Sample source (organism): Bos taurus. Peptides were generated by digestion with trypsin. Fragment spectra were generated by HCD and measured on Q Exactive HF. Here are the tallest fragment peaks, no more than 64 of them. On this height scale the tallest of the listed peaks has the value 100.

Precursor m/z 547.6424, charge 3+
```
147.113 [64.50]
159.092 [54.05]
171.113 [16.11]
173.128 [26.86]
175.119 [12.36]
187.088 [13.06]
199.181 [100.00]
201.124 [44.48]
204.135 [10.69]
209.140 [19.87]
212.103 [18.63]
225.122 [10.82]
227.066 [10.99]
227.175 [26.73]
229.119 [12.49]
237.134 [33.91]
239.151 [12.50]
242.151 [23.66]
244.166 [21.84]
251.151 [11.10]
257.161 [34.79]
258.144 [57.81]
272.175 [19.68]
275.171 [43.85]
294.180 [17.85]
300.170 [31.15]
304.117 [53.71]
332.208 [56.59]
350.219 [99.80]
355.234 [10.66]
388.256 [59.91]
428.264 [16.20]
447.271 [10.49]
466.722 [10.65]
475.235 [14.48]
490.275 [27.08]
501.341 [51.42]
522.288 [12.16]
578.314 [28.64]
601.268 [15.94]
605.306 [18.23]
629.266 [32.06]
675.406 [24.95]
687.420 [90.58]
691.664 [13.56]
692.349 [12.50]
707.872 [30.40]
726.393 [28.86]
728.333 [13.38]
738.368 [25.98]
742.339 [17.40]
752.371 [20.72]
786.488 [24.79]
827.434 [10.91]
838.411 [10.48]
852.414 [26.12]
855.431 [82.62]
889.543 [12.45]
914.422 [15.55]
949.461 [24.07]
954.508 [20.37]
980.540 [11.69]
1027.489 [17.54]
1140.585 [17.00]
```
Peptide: LLDRNNEVWLIQK
P(correct): 99%
Mass error: +0.5 ppm | Bond coverage: 8 of 12 | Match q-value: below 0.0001 | Source protein: Heme-binding protein 2 (HEBP2, A0AAA9TLP0) | Neutral mass: 1639.905 Da | Residues the ladder does not order: D3-N6
Fragment assignments: 147.113 y1, 159.092 immonium W, 199.181 a2, 201.124 internal LD-CO, 227.175 b2, 229.119 internal LD, 242.151 internal IQ, 257.161 y2-H2O, 258.144 y2-NH3, 272.175 internal WL-CO, 275.171 y2, 300.170 internal WL, 355.234 internal LIQ, 388.256 y3, 501.341 y4, 687.420 y5, 707.872 y11²⁺, 726.393 b6, 786.488 y6, 827.434 a7, 838.411 b7-NH3, 855.431 b7, 954.508 b8, 1140.585 b9
Probable second peptide in the scan: HVIPMNPNTDDLFK/3 at m/z 547.61, with 237.134 b2, 294.180 y2, 350.219 b3, 447.271 b4, 578.314 b5, 738.368 y6, 852.414 y7, 949.461 y8